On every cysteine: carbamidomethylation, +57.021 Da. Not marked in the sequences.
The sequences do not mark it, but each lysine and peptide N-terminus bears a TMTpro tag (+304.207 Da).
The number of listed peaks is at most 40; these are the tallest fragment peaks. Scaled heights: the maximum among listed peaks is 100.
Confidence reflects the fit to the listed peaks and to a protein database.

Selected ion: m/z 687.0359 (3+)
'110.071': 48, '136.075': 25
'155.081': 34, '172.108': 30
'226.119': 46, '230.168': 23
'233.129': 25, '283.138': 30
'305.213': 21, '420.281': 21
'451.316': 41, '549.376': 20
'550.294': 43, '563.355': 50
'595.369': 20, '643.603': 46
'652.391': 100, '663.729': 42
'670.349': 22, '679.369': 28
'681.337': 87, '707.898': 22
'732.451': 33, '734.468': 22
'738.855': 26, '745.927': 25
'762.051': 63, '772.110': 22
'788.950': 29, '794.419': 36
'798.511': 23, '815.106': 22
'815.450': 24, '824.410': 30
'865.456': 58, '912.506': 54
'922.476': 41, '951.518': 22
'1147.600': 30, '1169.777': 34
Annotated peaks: 451.316 [y1 +K], 595.369 [y3 +GS], 652.391 [y4 +G], 815.450 [y5 +Y], 912.506 [y6 +P], 550.294 [b2 +MN], 681.337 [b3 +M], 794.419 [b4 +L], 865.456 [b5 +A], 922.476 [b6 +G], 226.119 [internal AGP], 283.138 [internal GPQ], 136.075 [imm. Y], 305.213 [intact tag]
Suggested sequence: MNMLAGPQPYGGSK
Probability correct: 99%
Could also be: none
Elemental formula: C78[13C]14H149N19[15N]4O25S2 | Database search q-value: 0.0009 | Organism: Homo sapiens | Neutral mass: 2058.086 Da | Residues whose order the peaks leave open: M1-N2, P7-Q8, G12-S13

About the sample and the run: The origin of the sample is Homo sapiens. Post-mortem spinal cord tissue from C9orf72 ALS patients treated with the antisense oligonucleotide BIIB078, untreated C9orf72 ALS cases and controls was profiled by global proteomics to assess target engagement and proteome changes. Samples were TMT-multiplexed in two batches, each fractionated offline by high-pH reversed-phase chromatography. Recorded for this sample: run type: fraction series; material: spinal cord tissue; extract: high-pH reversed-phase peptide fraction; fraction: 25. Digestion was done with trypsin. Data were collected with HCD fragmentation on Orbitrap Astral.